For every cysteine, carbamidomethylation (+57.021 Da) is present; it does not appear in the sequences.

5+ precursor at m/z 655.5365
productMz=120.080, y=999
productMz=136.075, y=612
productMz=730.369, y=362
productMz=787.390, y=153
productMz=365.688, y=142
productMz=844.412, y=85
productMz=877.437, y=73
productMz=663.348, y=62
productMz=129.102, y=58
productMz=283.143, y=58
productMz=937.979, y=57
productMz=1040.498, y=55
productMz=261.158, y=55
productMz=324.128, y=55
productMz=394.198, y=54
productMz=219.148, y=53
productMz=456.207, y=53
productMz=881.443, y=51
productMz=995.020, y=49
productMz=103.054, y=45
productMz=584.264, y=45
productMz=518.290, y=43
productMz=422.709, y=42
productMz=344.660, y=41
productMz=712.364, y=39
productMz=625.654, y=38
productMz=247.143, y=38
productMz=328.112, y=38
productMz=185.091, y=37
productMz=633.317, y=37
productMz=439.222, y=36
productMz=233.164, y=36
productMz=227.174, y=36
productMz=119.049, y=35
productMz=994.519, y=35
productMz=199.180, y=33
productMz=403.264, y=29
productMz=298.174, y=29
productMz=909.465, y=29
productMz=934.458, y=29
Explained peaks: none made
Top hit: none found

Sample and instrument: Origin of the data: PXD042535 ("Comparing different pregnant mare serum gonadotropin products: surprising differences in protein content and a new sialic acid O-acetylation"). The sample comes from Equus caballus. The study compares the protein composition and the site-specific N-glycosylation of four commercial pregnant mare serum gonadotropin (equine chorionic gonadotropin) products by proteomics. Each product is one run, analysed for protein identification and glycopeptides. Digestion: trypsin. The experiment used Q Exactive as its mass spectrometer.